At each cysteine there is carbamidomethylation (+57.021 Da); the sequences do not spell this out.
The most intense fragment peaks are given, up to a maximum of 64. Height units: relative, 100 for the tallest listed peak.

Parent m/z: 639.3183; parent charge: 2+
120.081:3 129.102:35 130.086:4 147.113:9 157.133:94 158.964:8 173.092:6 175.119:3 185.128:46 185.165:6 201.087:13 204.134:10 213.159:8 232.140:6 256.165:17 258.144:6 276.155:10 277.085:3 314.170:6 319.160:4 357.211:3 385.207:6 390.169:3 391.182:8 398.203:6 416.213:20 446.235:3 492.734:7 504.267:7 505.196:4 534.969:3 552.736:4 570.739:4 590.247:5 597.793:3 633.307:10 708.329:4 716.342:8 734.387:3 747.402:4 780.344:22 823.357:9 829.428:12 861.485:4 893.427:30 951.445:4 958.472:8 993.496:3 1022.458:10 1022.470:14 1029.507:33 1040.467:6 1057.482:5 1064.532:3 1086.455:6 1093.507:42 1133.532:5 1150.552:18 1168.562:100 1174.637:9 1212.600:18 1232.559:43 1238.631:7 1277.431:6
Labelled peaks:
147.113  y1
276.155  y2
391.182  y3
504.267  y4
633.307  y5
780.344  y6
893.427  y7
1022.470  y8
1093.507  y9
185.128  b2
256.165  b3
385.207  b4
129.102  y1-H2O
130.086  y1-NH3
258.144  y2-H2O
716.342  y6-CH4SO
829.428  y7-CH4SO
958.472  y8-CH4SO
1029.507  y9-CH4SO
157.133  a2
357.211  a4
314.170  internal-IAE
390.169  internal-EIM[+15.9949]
505.196  internal-M[+15.9949]ELD
Match: AIAEIM[+15.9949]ELDEK (0.99)
Mods: oxidation on M6
Chemical formula: C54H92N12O21S
Calculated mass: 1276.6221 Da
Backbone bonds with an ion: 9 of 10
Protein match: Putative radical SAM domain protein (NCAV_1276, A0A2K5AS20)
Species: Candidatus Nitrosocaldus
Measured neutral mass: 1276.622 Da

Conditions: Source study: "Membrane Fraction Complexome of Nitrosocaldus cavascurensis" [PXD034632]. The biological source of the sample is Candidatus Nitrosocaldus cavascurensis. Conditions of this sample: material: cell membrane fraction; medium: freshwater medium with 1 mM ammonium chloride and 1 mM pyruvate; setting: bioreactor batch culture at 68 °C, pH 7.0; extract: n-dodecyl-beta-D-maltoside solubilized membrane proteins, blue-native PAGE gel bands. Enzyme: trypsin. Tandem mass spectra were obtained on Q Exactive HF. The peak lists were processed by MaxQuant, which moves fragments of known charge to their 1+ m/z.